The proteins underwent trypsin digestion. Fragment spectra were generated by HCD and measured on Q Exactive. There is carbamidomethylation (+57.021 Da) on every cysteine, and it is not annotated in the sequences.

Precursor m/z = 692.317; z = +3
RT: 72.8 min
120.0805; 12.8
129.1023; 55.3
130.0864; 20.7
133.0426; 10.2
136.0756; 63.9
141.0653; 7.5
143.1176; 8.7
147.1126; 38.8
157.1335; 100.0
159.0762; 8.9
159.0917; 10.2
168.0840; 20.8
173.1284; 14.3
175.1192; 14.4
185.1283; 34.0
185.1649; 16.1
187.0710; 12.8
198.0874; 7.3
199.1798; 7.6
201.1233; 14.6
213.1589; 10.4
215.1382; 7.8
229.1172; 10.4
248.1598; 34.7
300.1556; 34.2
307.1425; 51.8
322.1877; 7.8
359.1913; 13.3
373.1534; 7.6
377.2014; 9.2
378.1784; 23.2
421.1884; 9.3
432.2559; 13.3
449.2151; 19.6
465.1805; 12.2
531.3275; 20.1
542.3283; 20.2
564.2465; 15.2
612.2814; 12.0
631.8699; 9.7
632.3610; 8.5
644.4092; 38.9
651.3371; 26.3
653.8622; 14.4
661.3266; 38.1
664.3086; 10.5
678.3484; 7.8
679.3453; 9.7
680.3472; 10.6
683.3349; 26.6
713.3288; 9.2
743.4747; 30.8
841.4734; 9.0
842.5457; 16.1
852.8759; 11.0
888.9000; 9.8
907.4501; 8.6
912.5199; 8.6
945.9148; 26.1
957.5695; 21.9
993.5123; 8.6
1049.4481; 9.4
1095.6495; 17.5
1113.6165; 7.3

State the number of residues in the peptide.
The peptide has 18 residues.

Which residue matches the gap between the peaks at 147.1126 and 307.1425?
A difference of 160.0299 is observed; it matches cysteine (C) with carbamidomethylation, residue mass 160.0306.

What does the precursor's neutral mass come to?
A neutral mass of 2073.929 Da follows from (m/z − 1.00728) × 3.

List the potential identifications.
- ALDAYVDRDVDETYAACK, 99%

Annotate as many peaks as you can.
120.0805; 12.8 [unassigned]
129.1023; 55.3 [y1-H2O]
130.0864; 20.7 [y1-NH3]
133.0426; 10.2 [C(cam) immonium]
136.0756; 63.9 [Y immonium]
141.0653; 7.5 [unassigned]
143.1176; 8.7 [unassigned]
147.1126; 38.8 [y1]
157.1335; 100.0 [a2]
159.0762; 8.9 [unassigned]
159.0917; 10.2 [unassigned]
168.0840; 20.8 [unassigned]
173.1284; 14.3 [unassigned]
175.1192; 14.4 [unassigned]
185.1283; 34.0 [b2]
185.1649; 16.1 [unassigned]
187.0710; 12.8 [unassigned]
198.0874; 7.3 [unassigned]
199.1798; 7.6 [unassigned]
201.1233; 14.6 [unassigned]
213.1589; 10.4 [unassigned]
215.1382; 7.8 [unassigned]
229.1172; 10.4 [unassigned]
248.1598; 34.7 [unassigned]
300.1556; 34.2 [b3]
307.1425; 51.8 [y2]
322.1877; 7.8 [unassigned]
359.1913; 13.3 [unassigned]
373.1534; 7.6 [unassigned]
377.2014; 9.2 [unassigned]
378.1784; 23.2 [y3]
421.1884; 9.3 [unassigned]
432.2559; 13.3 [unassigned]
449.2151; 19.6 [y4]
465.1805; 12.2 [unassigned]
531.3275; 20.1 [unassigned]
542.3283; 20.2 [unassigned]
564.2465; 15.2 [unassigned]
612.2814; 12.0 [y5]
631.8699; 9.7 [unassigned]
632.3610; 8.5 [unassigned]
644.4092; 38.9 [unassigned]
651.3371; 26.3 [unassigned]
653.8622; 14.4 [unassigned]
661.3266; 38.1 [unassigned]
664.3086; 10.5 [y11 2+]
678.3484; 7.8 [unassigned]
679.3453; 9.7 [unassigned]
680.3472; 10.6 [unassigned]
683.3349; 26.6 [unassigned]
713.3288; 9.2 [y6]
743.4747; 30.8 [unassigned]
841.4734; 9.0 [unassigned]
842.5457; 16.1 [unassigned]
852.8759; 11.0 [y14 2+]
888.9000; 9.8 [unassigned]
907.4501; 8.6 [unassigned]
912.5199; 8.6 [unassigned]
945.9148; 26.1 [y16 2+]
957.5695; 21.9 [unassigned]
993.5123; 8.6 [unassigned]
1049.4481; 9.4 [unassigned]
1095.6495; 17.5 [unassigned]
1113.6165; 7.3 [unassigned]

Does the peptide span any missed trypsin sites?
Uncut after R8; total 1.

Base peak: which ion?
m/z 157.1335 represents a2, namely the first 2 residues (AL), charge 1+, minus CO.

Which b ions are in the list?
b2 and b3.

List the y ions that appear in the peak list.
y1, y2, y3, y4, y5, y6, y11, y14 and y16.